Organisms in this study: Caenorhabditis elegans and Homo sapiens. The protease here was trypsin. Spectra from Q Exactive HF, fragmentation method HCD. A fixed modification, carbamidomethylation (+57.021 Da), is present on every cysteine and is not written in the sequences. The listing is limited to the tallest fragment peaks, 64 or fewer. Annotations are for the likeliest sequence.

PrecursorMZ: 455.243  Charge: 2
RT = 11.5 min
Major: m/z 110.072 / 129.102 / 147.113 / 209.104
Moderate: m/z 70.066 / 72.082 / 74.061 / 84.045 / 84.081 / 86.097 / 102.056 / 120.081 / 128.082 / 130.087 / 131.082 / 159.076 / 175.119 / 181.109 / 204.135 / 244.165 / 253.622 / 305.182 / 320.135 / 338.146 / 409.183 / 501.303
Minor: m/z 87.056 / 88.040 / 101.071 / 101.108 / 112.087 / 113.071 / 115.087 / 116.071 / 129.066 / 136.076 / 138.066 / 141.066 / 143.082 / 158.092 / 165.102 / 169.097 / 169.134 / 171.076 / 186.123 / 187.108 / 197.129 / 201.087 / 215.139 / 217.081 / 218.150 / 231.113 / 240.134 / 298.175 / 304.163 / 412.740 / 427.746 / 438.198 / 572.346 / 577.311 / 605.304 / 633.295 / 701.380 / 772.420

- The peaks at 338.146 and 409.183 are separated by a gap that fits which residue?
  The observed gap, 71.037, agrees with the residue mass of alanine (A), 71.037.

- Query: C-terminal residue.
  K = lysine.

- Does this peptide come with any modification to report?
  The answer is no.

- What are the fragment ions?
  y1 (147.11), y2 (204.14), y3 (305.18), y5 (501.30), y6 (572.35), y7 (701.38), y8 (772.42), b2 (209.10), b3 (338.15), b4 (409.18), b5++ (253.62), b6 (605.30), y1-H2O (129.10), y1-NH3 (130.09), y2-H2O (186.12), y2-NH3 (187.11), b3-H2O (320.14), a2 (181.11), a6 (577.31), internal TG-CO (131.08), internal TG-H2O (141.07), internal TG (159.08), internal AP (169.10), internal PV-CO (169.13), internal PV (197.13), internal AE (201.09), internal PVT (298.18), immonium P (70.07), immonium V (72.08), immonium T (74.06), immonium E-H2O (84.05), immonium K-NH3 (84.08), immonium K (101.11), immonium E (102.06), immonium H (110.07)

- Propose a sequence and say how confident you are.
  HAEAPVTGK
Posterior probability: 99%

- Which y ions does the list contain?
  y1, y2, y3, y5, y6, y7 and y8.